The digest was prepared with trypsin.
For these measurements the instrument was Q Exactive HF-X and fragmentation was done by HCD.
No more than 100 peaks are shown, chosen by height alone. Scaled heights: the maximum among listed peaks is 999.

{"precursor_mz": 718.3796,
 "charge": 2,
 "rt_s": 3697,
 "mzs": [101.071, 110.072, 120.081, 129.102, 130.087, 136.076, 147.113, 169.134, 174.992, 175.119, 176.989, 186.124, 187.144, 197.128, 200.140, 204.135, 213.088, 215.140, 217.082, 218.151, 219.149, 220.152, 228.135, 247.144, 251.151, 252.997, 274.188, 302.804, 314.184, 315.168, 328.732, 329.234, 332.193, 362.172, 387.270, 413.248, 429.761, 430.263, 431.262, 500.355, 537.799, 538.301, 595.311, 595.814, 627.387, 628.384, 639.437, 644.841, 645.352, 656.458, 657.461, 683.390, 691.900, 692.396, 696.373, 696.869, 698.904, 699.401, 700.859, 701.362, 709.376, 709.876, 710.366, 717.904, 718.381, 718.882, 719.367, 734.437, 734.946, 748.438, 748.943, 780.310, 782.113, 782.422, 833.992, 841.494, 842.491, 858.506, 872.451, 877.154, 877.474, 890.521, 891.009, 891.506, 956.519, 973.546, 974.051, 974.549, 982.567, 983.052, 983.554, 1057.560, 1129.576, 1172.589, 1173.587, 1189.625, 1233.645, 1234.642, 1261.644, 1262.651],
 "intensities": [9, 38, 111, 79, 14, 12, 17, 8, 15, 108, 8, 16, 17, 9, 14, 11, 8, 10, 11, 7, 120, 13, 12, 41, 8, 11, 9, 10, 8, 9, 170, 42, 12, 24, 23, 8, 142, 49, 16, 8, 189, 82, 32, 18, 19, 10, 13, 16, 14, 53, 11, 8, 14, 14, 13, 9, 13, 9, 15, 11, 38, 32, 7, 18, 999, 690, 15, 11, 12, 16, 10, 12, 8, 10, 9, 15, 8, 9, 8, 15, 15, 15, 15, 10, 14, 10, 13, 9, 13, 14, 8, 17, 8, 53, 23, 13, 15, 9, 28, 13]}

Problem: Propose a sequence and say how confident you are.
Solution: FVDTDSDIRLVR
Probability correct: 0.99

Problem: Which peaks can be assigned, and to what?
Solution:
175.119 → y1
274.188 → y2
387.270 → y3
656.458 → y5
858.506 → y7
429.761 → y7++
973.546 → y8
537.799 → y9++
1189.625 → y10
595.311 → y10++
644.841 → y11++
247.144 → b2
362.172 → b3
780.310 → b7
1261.644 → b11
639.437 → y5-NH3
841.494 → y7-NH3
956.519 → y8-NH3
1057.560 → y9-NH3
1172.589 → y10-NH3
219.149 → a2
1233.645 → a11
709.376 → precursor-H2O++
718.381 → precursor++
217.082 → internal DT
120.081 → immonium F
220.152 → a2 isotope
430.263 → y7++ isotope
538.301 → y9++ isotope
595.814 → y10++ isotope
657.461 → y5 isotope
709.876 → precursor-H2O++ isotope
718.882 → precursor++ isotope
842.491 → y7-NH3 isotope
974.549 → y8 isotope
1173.587 → y10-NH3 isotope
1234.642 → a11 isotope
1262.651 → b11 isotope

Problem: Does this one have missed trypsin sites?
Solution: Total missed: 1 (after R9).

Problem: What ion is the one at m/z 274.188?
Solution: m/z 274.188 is labelled y2, which refers to the last 2 residues (VR), charge 1+.

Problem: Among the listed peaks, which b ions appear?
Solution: b2, b3, b7 and b11.